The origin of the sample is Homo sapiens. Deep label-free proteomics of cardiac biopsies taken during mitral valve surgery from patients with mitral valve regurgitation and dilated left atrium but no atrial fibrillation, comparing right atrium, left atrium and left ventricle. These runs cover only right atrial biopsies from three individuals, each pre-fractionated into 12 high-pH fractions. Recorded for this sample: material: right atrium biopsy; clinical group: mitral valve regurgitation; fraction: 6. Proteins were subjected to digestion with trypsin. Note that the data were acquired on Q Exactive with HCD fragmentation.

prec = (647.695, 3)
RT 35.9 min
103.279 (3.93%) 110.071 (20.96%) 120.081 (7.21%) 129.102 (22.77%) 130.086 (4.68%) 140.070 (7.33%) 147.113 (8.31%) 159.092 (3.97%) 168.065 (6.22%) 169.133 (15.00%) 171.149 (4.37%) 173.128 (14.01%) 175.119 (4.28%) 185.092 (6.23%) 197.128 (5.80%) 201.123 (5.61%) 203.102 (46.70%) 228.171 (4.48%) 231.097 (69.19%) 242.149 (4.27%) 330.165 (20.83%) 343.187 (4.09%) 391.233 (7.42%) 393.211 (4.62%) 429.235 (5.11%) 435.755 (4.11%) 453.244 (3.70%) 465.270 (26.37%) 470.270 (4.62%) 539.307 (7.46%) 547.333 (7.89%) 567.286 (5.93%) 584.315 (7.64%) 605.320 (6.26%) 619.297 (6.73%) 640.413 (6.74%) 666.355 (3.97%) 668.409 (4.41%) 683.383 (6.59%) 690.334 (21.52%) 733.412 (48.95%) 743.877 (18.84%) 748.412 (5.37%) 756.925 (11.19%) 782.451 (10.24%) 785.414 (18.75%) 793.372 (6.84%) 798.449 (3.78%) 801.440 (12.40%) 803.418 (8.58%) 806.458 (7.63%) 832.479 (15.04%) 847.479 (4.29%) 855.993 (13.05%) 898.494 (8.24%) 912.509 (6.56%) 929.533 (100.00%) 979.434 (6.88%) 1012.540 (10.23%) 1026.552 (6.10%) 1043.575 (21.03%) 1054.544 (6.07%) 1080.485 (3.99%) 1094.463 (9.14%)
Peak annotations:
147.113,y1 +K
391.233,y3 +PF
547.333,y4 +R
733.412,y5 +W
832.479,y6 +V
929.533,y7 +P
465.270,y7++
1043.575,y8 +N
756.925,y12++
806.458,y13++ +V
855.993,y14++ +V
231.097,b2 +TE
330.165,b3 +V
429.235,b4 +V
785.414,b7 +KNN
393.211,b7++
898.494,b8 +L
1012.540,b9 +N
129.102,y1-H2O
130.086,y1-NH3
912.509,y7-NH3
1026.552,y8-NH3
748.412,y12-NH3++
847.479,y14-NH3++
203.102,a2
169.133,internal PV-CO
197.128,internal PV
228.171,internal VK
343.187,internal WR
470.270,internal KNNL
539.307,internal PVWR
120.081,immonium F
159.092,immonium W
Candidate: TEVVKNNLNPVWRPFK, confident
Modifications: none
Calculated monoisotopic mass: 1940.0632 Da
Cleavages seen: 11 of 15
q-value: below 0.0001
From protein: Copine-3 (CPNE3, O75131)
Taxon: Homo sapiens